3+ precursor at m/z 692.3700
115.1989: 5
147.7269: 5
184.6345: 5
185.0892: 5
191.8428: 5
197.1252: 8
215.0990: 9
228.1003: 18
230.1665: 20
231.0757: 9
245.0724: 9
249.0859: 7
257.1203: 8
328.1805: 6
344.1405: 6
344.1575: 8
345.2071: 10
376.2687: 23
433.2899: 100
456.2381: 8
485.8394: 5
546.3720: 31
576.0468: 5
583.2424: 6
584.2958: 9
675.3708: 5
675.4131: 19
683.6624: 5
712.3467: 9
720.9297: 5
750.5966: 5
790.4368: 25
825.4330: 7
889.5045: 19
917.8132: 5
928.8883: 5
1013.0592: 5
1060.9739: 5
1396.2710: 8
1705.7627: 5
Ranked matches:
1. VDLQQQIM(+15.99)TIVDELGK(+229.16) - 0.99
PTMs: oxidation on M8 and a TMT 6/10/11-plex tag on K16; Precursor mass error: -14.5 ppm; Explained intensity: 70%; Backbone bonds with an ion: 12 of 15; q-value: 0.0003; Source protein: Alpha-tubulin N-acetyltransferase 1 (Atat1, Q8K341); Location: 37-52; Taxon: Mus musculus
Assigned peaks:
215.0990 b2
230.1665 cleaved tag
231.0757 int. M(+15.99)T-H2O
245.0724 int. DE
249.0859 int. M(+15.99)T
257.1203 int. QQ
328.1805 b3
344.1405 int. VDE
376.2687 y1
433.2899 y2
456.2381 b4
546.3720 y3
584.2958 b5
675.4131 y4
712.3467 b6
790.4368 y5
825.4330 b7
889.5045 y6

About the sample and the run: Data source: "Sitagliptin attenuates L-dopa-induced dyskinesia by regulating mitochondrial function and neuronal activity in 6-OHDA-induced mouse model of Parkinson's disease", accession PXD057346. Species of origin: Mus musculus. Sample details: run type: fraction series; material: striatum; mixed conditions: vehicle + L-dopa and sitagliptin + L-dopa; fraction: fraction 03. The peptides come from proteins digested with trypsin. Mass spectrometer Orbitrap Exploris 240, fragmentation HCD.